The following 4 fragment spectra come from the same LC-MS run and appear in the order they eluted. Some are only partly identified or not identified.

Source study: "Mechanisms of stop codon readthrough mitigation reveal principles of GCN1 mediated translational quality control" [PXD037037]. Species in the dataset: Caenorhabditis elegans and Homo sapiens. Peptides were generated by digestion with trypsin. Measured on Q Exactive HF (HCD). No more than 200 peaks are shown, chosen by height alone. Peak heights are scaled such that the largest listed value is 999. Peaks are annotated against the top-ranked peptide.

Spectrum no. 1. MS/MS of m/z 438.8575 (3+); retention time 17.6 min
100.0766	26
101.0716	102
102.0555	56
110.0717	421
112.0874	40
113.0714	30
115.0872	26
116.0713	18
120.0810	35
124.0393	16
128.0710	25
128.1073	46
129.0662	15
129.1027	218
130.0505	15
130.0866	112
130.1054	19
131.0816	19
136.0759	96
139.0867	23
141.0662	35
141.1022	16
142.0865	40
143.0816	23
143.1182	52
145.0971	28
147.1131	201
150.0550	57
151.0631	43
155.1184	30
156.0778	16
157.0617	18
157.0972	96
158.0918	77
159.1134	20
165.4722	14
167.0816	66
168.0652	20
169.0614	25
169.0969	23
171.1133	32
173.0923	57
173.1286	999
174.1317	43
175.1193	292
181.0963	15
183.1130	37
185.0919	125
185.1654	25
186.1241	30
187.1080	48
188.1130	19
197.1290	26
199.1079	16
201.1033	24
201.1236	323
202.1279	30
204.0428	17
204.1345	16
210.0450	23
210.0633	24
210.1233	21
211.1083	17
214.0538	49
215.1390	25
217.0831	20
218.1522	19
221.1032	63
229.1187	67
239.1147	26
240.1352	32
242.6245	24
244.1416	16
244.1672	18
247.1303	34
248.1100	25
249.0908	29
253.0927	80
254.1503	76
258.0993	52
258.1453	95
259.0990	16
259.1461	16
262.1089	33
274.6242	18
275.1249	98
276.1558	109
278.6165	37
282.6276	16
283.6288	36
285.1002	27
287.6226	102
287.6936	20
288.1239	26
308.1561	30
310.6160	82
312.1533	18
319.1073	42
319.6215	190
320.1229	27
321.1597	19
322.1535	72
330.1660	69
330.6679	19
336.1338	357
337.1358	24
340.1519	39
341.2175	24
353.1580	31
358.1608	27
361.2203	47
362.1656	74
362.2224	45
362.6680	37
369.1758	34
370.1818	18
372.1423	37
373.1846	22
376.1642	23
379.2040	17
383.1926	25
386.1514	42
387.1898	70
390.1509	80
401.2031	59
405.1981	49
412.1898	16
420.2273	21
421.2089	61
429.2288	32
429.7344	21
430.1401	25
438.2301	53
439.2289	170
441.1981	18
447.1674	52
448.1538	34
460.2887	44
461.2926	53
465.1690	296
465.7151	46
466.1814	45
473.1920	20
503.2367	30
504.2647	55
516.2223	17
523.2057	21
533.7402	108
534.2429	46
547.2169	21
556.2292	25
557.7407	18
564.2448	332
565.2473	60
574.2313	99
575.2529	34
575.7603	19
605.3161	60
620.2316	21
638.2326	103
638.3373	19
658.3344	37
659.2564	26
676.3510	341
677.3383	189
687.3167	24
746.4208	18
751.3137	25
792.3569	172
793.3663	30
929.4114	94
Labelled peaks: nothing assigned
Candidates, best first: no confident match

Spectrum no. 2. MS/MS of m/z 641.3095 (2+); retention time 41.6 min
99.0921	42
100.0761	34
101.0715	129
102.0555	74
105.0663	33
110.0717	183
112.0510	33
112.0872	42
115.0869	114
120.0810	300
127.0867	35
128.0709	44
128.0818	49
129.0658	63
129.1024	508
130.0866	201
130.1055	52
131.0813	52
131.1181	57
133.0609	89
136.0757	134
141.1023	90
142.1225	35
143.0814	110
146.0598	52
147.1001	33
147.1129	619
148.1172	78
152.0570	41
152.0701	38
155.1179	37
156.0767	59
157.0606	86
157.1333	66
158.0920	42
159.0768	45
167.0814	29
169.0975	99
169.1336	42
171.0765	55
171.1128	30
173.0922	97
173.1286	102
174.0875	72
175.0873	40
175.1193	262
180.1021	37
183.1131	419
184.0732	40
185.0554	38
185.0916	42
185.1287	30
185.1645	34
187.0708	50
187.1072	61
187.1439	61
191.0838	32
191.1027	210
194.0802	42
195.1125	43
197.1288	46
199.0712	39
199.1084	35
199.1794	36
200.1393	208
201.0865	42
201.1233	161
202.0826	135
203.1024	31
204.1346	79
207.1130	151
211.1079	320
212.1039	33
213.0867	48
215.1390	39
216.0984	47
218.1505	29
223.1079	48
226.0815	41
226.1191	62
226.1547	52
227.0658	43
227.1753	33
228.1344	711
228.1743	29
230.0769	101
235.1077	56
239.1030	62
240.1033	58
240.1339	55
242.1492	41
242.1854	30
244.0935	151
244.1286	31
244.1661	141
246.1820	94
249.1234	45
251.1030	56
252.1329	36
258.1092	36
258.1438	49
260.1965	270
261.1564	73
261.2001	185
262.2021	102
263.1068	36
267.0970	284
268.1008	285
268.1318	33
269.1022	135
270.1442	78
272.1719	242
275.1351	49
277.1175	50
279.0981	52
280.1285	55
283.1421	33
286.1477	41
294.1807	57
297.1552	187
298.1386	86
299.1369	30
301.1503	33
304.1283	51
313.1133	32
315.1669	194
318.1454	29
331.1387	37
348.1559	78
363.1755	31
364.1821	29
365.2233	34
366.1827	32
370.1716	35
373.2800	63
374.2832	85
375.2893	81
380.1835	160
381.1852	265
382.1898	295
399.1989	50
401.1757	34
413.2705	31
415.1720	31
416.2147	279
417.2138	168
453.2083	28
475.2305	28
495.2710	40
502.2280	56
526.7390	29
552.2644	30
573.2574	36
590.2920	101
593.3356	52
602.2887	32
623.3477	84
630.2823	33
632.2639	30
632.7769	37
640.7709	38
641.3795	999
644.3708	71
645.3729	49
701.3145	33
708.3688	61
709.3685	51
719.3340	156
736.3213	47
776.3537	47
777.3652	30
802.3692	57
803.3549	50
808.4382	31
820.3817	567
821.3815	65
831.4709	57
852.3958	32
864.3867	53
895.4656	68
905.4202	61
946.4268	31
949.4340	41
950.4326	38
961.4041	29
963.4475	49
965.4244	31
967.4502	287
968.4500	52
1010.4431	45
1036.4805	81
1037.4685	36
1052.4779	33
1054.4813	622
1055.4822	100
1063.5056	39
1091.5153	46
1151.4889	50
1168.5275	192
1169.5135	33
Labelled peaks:
191.1027	y2 +TA
590.2920	y5 +RDQ
719.3340	y6 +E
820.3817	y7 +T
967.4502	y8 +F
1054.4813	y9 +S
1168.5275	y10 +N
228.1344	b2 +LN
315.1669	b3 +S
963.4475	b8
1091.5153	b9 +Q
173.0922	y2-H2O
301.1503	y3-H2O
802.3692	y7-H2O
803.3549	y7-NH3
949.4340	y8-H2O
1036.4805	y9-H2O
1151.4889	y10-NH3
211.1079	b2-NH3
297.1552	b3-H2O
298.1386	b3-NH3
946.4268	b8-NH3
200.1393	a2
401.1757	int ERD
502.2280	int TERD
101.0715	imm(Q)
102.0555	imm(E)
112.0872	imm(R-NH3)
120.0810	imm(F)
821.3815	y7 13C
950.4326	y8-H2O 13C
968.4500	y8 13C
1055.4822	y9 13C
Candidates, best first:
- LNSFTERDQTA (99%)
Formula: C53H84N16O21
Theoretical neutral mass: 1280.5997 Da
Precursor mass error: +3.7 ppm
Specificity: one end was not made by the enzyme

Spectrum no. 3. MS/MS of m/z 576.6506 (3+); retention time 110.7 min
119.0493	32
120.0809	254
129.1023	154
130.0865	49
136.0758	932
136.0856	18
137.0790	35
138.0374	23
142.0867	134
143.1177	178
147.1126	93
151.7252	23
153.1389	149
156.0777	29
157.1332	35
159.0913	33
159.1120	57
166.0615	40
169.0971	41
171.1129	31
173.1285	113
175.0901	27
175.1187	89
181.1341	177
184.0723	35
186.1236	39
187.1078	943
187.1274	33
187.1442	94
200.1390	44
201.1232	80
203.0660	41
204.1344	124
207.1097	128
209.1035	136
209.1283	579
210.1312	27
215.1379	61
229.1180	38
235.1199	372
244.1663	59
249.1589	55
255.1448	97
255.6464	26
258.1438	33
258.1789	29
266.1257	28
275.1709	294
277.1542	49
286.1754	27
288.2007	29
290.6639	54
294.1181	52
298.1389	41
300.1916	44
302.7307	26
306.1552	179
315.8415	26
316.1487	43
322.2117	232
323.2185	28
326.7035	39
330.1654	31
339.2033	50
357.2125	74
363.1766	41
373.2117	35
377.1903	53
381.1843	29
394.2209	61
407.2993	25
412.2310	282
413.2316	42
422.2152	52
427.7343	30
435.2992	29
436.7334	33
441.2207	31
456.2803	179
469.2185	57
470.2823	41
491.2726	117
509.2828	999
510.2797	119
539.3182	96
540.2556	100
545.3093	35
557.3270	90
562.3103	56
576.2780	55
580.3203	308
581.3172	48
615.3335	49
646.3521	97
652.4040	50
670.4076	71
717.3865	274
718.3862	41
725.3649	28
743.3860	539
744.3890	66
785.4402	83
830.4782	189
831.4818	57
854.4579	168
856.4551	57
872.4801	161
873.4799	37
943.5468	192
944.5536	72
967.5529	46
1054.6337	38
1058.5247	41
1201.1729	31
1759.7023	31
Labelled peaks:
147.1126	y1 +K
204.1344	y2 +G
275.1709	y3 +A
412.2310	y4 +H
509.2828	y5 +P
255.1448	y5 2+
580.3203	y6 +A
290.6639	y6 2+
743.3860	y7 +Y
856.4551	y8 +L
1058.5247	y10 +DS
171.1129	b2 +GL
357.2125	b3 +K[Carboxymethyl]
456.2803	b4 +V
557.3270	b5 +T
670.4076	b6 +L
785.4402	b7 +D
872.4801	b8 +S
436.7334	b8 2+
129.1023	y1-H2O
130.0865	y1-NH3
186.1236	y2-H2O
187.1078	y2-NH3
258.1438	y3-NH3
394.2209	y4-H2O
339.2033	b3-H2O
539.3182	b5-H2O
652.4040	b6-H2O
326.7035	b6-H2O 2+
854.4579	b8-H2O
427.7343	b8-H2O 2+
967.5529	b9-H2O
143.1177	a2
169.0971	int AP
173.1285	int VT-CO
187.1442	int TL-CO
201.1232	int VT
203.0660	int DS
209.1035	int HA
215.1379	int TL
229.1180	int LD
235.1199	int PH
249.1589	int LY-CO
258.1789	int K[Carboxymethyl]V-CO
266.1257	int HAG
277.1542	int LY
286.1754	int K[Carboxymethyl]V
298.1389	int LDS-H2O
300.1916	int LK[Carboxymethyl]
306.1552	int APH
316.1487	int LDS
330.1654	int TLD
363.1766	int PHAG
377.1903	int APHA
469.2185	int YAPH
136.0758	imm(Y)
137.0790	imm(Y) 13C
255.6464	y5 2+ 13C
413.2316	y4 13C
744.3890	y7 13C
873.4799	b8 13C
Candidates, best first:
- GLK[Carboxymethyl]VTLDSLYAPHAGK (70%)

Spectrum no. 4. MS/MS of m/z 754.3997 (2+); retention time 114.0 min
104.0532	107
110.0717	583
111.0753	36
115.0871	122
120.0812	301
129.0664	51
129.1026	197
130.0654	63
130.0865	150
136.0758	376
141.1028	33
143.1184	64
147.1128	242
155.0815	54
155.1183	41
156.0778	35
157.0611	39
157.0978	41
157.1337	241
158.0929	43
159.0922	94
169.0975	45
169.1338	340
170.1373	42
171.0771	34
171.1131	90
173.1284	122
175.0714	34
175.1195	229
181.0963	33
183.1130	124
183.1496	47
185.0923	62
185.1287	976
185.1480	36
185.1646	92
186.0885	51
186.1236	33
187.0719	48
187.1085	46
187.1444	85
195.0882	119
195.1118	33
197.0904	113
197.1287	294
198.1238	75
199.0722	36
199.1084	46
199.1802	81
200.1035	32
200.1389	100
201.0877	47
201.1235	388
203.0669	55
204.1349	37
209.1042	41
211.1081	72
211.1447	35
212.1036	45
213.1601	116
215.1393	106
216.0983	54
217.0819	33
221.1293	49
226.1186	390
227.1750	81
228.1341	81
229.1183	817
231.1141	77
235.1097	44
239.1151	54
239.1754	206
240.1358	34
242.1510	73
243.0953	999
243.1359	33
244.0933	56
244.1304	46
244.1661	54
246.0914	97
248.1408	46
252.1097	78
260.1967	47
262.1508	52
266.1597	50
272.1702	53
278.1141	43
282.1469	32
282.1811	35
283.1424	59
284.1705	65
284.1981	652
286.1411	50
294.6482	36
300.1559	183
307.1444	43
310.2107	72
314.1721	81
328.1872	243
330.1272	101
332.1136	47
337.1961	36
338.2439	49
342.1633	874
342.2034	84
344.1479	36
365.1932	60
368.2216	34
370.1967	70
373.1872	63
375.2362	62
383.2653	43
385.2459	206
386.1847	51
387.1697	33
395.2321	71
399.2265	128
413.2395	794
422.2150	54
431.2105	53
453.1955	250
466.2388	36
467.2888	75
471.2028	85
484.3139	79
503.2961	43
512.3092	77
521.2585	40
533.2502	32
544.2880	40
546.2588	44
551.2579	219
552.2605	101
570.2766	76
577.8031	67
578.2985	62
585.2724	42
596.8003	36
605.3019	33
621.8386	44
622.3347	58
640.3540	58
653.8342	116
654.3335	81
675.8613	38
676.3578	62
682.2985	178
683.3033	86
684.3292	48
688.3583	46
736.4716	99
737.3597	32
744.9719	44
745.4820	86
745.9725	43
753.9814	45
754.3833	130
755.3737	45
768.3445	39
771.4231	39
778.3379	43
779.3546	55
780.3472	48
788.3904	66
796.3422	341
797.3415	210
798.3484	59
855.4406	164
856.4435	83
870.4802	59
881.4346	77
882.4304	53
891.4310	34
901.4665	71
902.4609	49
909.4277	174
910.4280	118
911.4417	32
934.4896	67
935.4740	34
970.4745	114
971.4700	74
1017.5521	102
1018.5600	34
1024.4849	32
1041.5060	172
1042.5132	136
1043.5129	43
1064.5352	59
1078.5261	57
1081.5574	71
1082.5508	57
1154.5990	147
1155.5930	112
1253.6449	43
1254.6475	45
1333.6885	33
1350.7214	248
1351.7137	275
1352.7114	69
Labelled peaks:
147.1128	y1 +K
284.1705	y2 +H
431.2105	y3 +M[Oxidation]
544.2880	y4 +L
771.4231	y6 +NI
934.4896	y7 +Y
1081.5574	y8 +F
605.3019	y9 2+ +Q
653.8342	y10 2+ +P
201.1235	b2 +LS
129.1026	y1-H2O
130.0865	y1-NH3
266.1597	y2-H2O
640.3540	y5-NH3
870.4802	y7-CH4SO
1017.5521	y8-CH4SO
1064.5352	y8-NH3
596.8003	y9-NH3 2+
621.8386	y10-CH4SO 2+
183.1130	b2-H2O
173.1284	a2
104.0532	imm(M)
110.0717	imm(H)
120.0812	imm(F)
136.0758	imm(Y)
111.0753	imm(H) 13C
622.3347	y10-CH4SO 2+ 13C
654.3335	y10 2+ 13C
1018.5600	y8-CH4SO 13C
Candidates, best first:
- LSPQFYNILM[Oxidation]HK via the M+1 peak (35%)